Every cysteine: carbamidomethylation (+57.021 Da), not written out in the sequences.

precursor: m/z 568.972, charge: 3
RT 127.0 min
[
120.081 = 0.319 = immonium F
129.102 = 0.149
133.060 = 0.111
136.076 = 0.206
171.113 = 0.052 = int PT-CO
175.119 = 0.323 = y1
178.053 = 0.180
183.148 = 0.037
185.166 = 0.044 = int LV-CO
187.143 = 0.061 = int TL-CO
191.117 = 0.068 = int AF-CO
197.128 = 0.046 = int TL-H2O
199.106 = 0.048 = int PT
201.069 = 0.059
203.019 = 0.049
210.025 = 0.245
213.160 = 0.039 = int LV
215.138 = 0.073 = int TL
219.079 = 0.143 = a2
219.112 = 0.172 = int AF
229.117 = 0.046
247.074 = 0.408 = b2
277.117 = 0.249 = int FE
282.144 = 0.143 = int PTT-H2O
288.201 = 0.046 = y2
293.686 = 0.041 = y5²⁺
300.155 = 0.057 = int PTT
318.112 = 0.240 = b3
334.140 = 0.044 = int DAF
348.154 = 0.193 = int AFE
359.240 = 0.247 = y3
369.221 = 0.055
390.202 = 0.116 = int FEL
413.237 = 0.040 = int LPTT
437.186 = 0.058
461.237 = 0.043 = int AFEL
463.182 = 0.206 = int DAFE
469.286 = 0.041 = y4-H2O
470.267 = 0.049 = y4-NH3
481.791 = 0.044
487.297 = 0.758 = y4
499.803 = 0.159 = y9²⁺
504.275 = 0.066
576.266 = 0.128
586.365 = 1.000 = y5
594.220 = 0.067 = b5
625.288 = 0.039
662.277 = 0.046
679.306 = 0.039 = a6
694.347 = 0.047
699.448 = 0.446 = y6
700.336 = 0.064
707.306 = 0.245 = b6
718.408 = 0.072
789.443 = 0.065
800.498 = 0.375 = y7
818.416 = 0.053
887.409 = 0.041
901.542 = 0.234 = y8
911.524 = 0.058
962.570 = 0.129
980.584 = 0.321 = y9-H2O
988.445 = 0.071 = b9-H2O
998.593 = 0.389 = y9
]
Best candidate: MDAFELPTTLVQALR
Confidence: very high
PTMs: none
Formula: C76H125N19O23S
Theoretical neutral mass: 1703.8916 Da
Share of listed intensity explained: 79%
Bond coverage: 12 of 14
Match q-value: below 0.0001
Protein match: PvdL (pvdL, Q9I157)
Position in protein: 2-16
Neutral mass: 1703.894 Da
Residues whose order the peaks leave open: M1-D2, F4-E5

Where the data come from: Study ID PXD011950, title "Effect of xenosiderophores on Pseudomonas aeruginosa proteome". Material from Pseudomonas aeruginosa PAO1 was analysed. Sample conditions: strain: PAO1; material: cell lysate; medium: iron-starvation medium. Proteins were cut into peptides with trypsin. The experiment used Q Exactive as its mass spectrometer.